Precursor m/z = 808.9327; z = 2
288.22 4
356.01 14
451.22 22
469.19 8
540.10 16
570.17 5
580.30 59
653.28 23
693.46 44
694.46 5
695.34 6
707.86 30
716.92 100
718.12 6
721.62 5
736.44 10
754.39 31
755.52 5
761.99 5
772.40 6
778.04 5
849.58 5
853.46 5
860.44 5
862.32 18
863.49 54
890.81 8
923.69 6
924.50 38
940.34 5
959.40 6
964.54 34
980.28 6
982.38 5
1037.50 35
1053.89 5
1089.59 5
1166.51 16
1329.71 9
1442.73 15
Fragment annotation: 716.92 is y12++; 580.30 is y4; 863.49 is y7; 693.46 is y5; 924.50 is b9; 1037.50 is b10; 964.54 is y8; 754.39 is b7; 707.86 is y12-H2O++; 653.28 is b6; 451.22 is y3; 1166.51 is b11; 540.10 is b5; 1442.73 is b13; 736.44 is b7-H2O; 1329.71 is b12; 694.46 is y5 M+1; 755.52 is b7 M+1; 288.22 is y2
Best candidate: [Formyl]-GVPEELTGLLEYLR [0.90]
Modified residues: formylation on the N-terminus; Theoretical neutral mass: 1615.8457 Da; Bond coverage: 9 of 13; Neutral mass: 1615.851 Da; Residues whose order the peaks leave open: G1-V2, P3-E5, G8-L9

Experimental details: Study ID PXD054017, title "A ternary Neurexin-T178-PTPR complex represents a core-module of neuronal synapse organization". Organisms in this study: Mus musculus and Rattus norvegicus. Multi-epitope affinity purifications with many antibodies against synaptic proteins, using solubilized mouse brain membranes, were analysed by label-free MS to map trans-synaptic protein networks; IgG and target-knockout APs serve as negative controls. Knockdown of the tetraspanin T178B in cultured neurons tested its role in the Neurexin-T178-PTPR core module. Sample conditions: material: brain membrane fraction; treatment: affinity purification with anti-NRX1-3; method: Orbitrap Elite, CID top10. The proteins were cleaved with trypsin. The spectra were recorded with CID fragmentation. Low-resolution MS/MS; allow 0.5 m/z on fragment masses.